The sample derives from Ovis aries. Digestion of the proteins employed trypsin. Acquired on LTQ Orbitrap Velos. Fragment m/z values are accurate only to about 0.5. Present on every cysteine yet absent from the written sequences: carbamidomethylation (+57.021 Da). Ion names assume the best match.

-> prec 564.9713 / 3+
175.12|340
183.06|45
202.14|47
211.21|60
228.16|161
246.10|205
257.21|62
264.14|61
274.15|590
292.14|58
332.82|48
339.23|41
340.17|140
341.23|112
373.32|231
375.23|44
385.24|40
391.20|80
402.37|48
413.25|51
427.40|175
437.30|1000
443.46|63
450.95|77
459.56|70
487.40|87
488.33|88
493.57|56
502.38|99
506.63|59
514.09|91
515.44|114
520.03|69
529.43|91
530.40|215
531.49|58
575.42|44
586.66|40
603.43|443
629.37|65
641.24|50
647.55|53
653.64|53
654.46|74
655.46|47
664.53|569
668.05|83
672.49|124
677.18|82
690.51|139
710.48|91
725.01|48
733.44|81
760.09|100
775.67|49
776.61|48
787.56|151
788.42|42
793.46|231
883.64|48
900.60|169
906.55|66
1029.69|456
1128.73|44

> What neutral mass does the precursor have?
1691.892 Da, which is the difference m/z − 1.00728 multiplied by 3.

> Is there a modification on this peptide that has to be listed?
The answer is no.

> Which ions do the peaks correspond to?
437.30 y(3)
274.15 y(2)
664.53 y(5)
1029.69 b(9)
603.43 b(5) or y(10) 2+
175.12 y(1)
793.46 y(6)
900.60 b(8)
228.16 b(2)
787.56 b(7)
690.51 b(6)
672.49 b(6)-H2O
515.44 b(9) 2+
760.09 b(13) 2+
502.38 y(8) 2+
710.48 b(12) 2+
488.33 b(4)
668.05 y(11)-H2O 2+
677.18 y(11) 2+
733.44 y(12) 2+
450.95 b(8) 2+
906.55 y(7)
257.21 y(2)-NH3
211.21 b(2)-NH3
332.82 y(5) 2+
1128.73 b(10)
788.42 b(7) iso1
385.24 b(7)-H2O 2+

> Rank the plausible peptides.
1. INLFDSPLEVQYVR (99%)

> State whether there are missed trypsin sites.
It has none.